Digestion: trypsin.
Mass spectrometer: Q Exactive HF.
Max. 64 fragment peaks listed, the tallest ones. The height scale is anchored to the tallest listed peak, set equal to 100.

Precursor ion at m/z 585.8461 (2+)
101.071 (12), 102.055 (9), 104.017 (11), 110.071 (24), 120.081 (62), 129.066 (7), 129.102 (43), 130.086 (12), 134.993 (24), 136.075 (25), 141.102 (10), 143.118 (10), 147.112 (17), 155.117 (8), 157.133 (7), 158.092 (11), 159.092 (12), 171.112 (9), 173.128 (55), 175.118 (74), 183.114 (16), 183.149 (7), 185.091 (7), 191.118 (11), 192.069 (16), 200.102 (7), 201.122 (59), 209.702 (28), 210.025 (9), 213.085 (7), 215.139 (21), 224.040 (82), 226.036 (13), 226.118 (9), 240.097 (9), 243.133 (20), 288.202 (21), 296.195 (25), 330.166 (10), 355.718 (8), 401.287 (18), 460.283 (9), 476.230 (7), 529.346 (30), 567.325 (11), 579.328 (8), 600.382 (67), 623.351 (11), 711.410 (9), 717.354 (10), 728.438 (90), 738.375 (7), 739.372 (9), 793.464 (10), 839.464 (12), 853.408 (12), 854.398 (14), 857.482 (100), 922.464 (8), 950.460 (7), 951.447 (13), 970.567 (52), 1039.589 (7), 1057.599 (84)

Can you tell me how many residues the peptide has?
Peptide length = 10 residues.

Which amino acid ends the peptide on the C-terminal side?
R (arginine).

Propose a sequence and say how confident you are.
- ISLEQAQLIR, 0.99

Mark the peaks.
y1 +R: 175.118
y2 +I: 288.202
y3 +L: 401.287
y4 +Q: 529.346
y5 +A: 600.382
y6 +Q: 728.438
y7 +E: 857.482
y8 +L: 970.567
y9 +S: 1057.599
b2 +IS: 201.122
y1-NH3: 158.092
y6-NH3: 711.410
y7-H2O: 839.464
y9-H2O: 1039.589
b2-H2O: 183.114
b3-H2O: 296.195
a2: 173.128
int QA: 200.102
int LE-CO: 215.139
int LE: 243.133
int SLE: 330.166
immonium Q: 101.071
immonium E: 102.055